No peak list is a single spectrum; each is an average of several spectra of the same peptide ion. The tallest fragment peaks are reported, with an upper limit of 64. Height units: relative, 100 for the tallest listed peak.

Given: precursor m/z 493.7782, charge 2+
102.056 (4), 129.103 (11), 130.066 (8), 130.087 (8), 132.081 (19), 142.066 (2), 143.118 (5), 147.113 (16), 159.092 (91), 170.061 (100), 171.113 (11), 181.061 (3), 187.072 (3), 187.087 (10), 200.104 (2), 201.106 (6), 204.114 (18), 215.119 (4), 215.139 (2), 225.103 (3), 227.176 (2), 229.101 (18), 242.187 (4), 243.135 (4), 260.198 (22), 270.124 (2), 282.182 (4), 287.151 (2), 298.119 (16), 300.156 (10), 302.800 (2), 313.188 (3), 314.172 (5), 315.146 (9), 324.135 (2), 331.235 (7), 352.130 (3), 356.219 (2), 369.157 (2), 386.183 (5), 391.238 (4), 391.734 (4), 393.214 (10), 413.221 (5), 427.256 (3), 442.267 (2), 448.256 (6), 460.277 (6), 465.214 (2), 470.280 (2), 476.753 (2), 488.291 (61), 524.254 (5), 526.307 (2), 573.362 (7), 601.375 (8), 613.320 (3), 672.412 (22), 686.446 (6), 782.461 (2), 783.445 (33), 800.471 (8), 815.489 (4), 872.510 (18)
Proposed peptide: WQALPMLK (almost certain, 99%)
Molecular formula: C47H75N11O10S | Residues the ladder does not order: none
Fragment ions: 147.113: y(1); 260.198: y(2); 391.238: y(3); 488.291: y(4); 601.375: y(5); 672.412: y(6); 800.471: y(7); 315.146: b(2); 386.183: b(3); 129.103: y(1)-H2O; 130.087: y(1)-NH3; 242.187: y(2)-H2O; 470.280: y(4)-H2O; 783.445: y(7)-NH3; 298.119: b(2)-NH3; 369.157: b(3)-NH3; 287.151: a(2); 200.104: internal QA; 201.106: internal PM-CO; 229.101: internal PM; 282.182: internal ALP; 313.188: internal QAL; 413.221: internal ALPM; 159.092: immonium W

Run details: The sample originates from Escherichia coli. These are HCD spectra.